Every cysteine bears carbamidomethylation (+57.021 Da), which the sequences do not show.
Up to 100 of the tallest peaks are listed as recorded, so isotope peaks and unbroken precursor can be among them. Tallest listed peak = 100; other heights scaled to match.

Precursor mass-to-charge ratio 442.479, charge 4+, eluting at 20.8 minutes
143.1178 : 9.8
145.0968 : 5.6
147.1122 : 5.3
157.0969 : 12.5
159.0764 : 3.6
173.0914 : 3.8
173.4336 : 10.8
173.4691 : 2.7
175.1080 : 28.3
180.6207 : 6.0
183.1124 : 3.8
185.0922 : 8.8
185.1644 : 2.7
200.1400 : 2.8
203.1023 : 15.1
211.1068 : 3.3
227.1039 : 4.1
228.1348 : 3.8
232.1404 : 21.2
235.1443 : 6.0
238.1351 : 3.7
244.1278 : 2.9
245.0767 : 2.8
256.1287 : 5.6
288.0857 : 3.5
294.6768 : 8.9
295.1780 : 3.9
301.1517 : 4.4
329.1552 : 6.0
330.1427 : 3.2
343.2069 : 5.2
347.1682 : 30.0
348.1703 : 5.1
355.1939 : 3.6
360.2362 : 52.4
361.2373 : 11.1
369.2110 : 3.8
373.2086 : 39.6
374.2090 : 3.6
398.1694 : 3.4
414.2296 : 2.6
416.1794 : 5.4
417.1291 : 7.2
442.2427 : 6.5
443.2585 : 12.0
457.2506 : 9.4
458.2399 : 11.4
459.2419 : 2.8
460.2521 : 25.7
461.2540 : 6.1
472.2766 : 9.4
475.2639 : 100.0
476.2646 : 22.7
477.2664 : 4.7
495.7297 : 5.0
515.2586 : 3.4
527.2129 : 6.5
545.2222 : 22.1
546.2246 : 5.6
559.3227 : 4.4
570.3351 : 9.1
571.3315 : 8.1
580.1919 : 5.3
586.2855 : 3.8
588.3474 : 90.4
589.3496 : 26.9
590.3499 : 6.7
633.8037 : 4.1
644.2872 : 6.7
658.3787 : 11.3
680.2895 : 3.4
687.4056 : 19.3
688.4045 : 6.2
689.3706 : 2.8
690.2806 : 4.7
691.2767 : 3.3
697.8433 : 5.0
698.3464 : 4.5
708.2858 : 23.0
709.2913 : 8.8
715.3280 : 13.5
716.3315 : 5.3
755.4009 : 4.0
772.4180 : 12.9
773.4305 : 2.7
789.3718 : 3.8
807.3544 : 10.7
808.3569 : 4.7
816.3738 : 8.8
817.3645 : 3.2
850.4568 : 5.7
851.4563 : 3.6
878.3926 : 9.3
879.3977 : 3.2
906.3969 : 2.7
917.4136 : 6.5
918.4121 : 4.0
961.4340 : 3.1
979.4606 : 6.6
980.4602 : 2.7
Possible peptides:
#1 TTAVKDGDEYVLN[+0.9840]GRK: near certain, 99%
PTMs: deamidation on N13; Calculated mass: 1765.8846 Da; Explained intensity: 56%; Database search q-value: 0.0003; Protein: Acyl-CoA dehydrogenase, C-terminal domain protein (acdA, D5REL3); Protein positions: 137-152; Protein's organism: Fusobacterium nucleatum; Order not shown by the fragments: A3-V4, D6-E9, G14-R15
Explained peaks:
145.10	int TA-28
147.11	y1
173.09	int TA
175.11	a2
180.62	y3(2+)
185.09	b2-18
203.10	b2
238.14	y4(2+)
244.13	int KD
245.08	int DE
256.13	b3-18
294.68	y5(2+)
295.18	y5(2+) iso1
301.15	int KDG
329.16	int N[+0.9840]GR
343.21	y3-17
355.19	b4-18
360.24	y3
361.24	y3 iso1
373.21	b4
374.21	b4 iso1
416.18	int KDGD
442.24	int LN[+0.9840]GR
457.25	y4-18
458.24	y4-17
459.24	y4-17 iso1
475.26	y4
476.26	y4 iso1
477.27	y4 iso2
588.35	y5
589.35	y5 iso1
590.35	y5 iso2
633.80	y11(2+)
687.41	y6
688.40	y6 iso1
697.84	y12(2+)
698.35	y12(2+) iso1
917.41	b9
918.41	b9 iso1

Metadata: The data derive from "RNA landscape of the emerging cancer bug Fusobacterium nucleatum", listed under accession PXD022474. The analysed material came from Fusobacterium nucleatum subsp. nucleatum ATCC 23726. Recorded for this sample: strain: ATCC 23726. The digestion used trypsin. Setup: Orbitrap Fusion, HCD.